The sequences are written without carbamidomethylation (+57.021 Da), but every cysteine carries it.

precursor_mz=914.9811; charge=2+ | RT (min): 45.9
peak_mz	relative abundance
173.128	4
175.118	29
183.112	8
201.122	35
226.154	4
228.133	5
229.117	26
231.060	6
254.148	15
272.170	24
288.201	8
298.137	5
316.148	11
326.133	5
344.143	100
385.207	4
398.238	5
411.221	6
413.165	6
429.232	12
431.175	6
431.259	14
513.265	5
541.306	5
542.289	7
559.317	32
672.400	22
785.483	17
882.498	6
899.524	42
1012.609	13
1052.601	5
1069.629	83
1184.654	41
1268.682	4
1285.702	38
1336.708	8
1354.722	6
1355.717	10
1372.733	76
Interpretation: LDDISTDGLNLIQE(+14.02)IR
How sure: 0.90
PTMs: methylation on E14 | Calculated mass: 1827.9578 Da | Precursor error: -5.6 ppm | Bond coverage: 14 of 15 | Source protein: Probable transaldolase (tal, A5FB46) | Location: 137-152
Interpreted peaks:
175.118 y(1)
201.122 a(2)
228.133 internal LN
229.117 b(2)
231.060 internal DD
288.201 y(2)
316.148 a(3)
326.133 b(3)-H2O
344.143 b(3)
385.207 internal IQE(+14.02)
398.238 internal GLNL
431.175 internal DDIS
431.259 y(3)
541.306 y(4)-H2O
542.289 y(4)-NH3
559.317 y(4)
672.400 y(5)
785.483 y(6)
882.498 y(7)-NH3
899.524 y(7)
1012.609 y(8)
1052.601 y(9)-NH3
1069.629 y(9)
1184.654 y(10)
1268.682 y(11)-NH3
1285.702 y(11)
1354.722 y(12)-H2O
1355.717 y(12)-NH3
1372.733 y(12)

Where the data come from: Material from Flavobacterium johnsoniae UW101 was analysed. Sample details: strain: UW101; material: soluble fraction; extract: SDS-PAGE gel bands, trypsin digest. Proteins were cut into peptides with trypsin. Run on Orbitrap Fusion Lumos.